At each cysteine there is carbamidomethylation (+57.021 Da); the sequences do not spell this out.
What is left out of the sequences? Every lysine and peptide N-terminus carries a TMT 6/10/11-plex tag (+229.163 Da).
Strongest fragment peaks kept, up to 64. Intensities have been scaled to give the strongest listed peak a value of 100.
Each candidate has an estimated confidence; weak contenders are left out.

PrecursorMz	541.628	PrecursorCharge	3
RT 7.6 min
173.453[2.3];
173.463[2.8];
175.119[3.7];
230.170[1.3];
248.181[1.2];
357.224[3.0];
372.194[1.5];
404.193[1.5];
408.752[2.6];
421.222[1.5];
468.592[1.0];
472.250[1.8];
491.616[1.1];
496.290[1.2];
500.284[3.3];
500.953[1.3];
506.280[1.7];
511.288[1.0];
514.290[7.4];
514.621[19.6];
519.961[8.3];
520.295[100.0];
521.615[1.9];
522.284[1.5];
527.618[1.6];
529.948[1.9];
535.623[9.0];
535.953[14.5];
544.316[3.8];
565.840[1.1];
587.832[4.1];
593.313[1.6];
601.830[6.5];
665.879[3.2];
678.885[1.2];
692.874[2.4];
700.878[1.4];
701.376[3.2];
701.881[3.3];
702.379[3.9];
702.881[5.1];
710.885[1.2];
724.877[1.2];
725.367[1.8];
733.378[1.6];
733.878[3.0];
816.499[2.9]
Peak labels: 175.12 [y1 +R]; 421.22 [y3 +M(ox)V]; 404.19 [y6²⁺ +RDD]; 816.50 [b3 +NKD]; 408.75 [b3²⁺]; 544.32 [b5²⁺ +RD]; 601.83 [b6²⁺ +D]; 724.88 [b8²⁺ +M(ox)V]; 357.22 [y3-CH4SO]; 472.25 [y4-CH4SO]; 372.19 [y6-CH4SO²⁺]; 593.31 [b6-NH3²⁺]; 520.30 [parent-CH4SO³⁺]; 535.62 [parent-H2O³⁺]; 535.95 [parent-NH3³⁺]; 230.17 [cleaved tag]
Possible sequences:
1. NKDRDDM(ox)VR (prob. 98%)
Formula: C60[13C]8H117N19[15N]2O22S | Monoisotopic mass: 1621.8612 Da | Matched intensity: 62% | Bonds covered: 4 of 8 | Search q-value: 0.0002 | Protein: Plasma membrane calcium-transporting ATPase 4 (ATP2B4, P23634) | Protein positions: 616-624 | Observed mass: 1621.862 Da | Stretches of unproven order: N1-D3, R4-D5, M7-V8

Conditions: The sample comes from Homo sapiens. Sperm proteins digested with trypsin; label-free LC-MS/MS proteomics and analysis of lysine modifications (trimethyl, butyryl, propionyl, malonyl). Sample conditions: material: sperm from semen; clinical group: normal. Proteins were digested with trypsin. Instrument: Orbitrap Fusion; fragmentation: HCD.